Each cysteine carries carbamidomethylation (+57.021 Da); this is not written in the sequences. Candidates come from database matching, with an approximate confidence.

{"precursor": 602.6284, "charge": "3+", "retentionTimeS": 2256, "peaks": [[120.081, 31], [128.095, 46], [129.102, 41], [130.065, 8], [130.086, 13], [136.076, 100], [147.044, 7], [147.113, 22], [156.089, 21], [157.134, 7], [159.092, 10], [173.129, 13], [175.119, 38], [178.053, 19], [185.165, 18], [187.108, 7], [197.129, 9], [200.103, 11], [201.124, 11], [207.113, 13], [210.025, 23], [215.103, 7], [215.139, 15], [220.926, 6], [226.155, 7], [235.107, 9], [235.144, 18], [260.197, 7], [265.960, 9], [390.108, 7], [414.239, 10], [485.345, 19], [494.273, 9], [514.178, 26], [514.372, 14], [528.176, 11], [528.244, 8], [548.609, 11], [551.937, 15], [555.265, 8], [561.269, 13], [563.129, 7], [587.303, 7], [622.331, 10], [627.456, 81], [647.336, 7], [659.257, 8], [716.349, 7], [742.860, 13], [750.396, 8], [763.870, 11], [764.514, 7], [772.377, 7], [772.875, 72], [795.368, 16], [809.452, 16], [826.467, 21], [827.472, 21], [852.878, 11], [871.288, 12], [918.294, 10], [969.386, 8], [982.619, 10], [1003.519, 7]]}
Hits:
* YVGGQEHFAHLLILR, carrying an iron(III) ion in place of three protons (+52.911 Da) at an undetermined site, tentative, 40%
Precursor neutral mass: 1804.863 Da
Peak assignments: 136.076 imm(Y), 627.456 y5, 175.119 y1, 120.081 imm(F), 235.144 a2, 514.372 y4, 982.619 y8, 764.514 y6, 772.377 y13²⁺

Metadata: Sample origin: Homo sapiens. Recorded for this sample: material: oocyte (single cell); time: metaphase II; treatment: in vivo maturation. Proteins were proteolysed with trypsin. Which instrument and fragmentation? Q Exactive HF and HCD.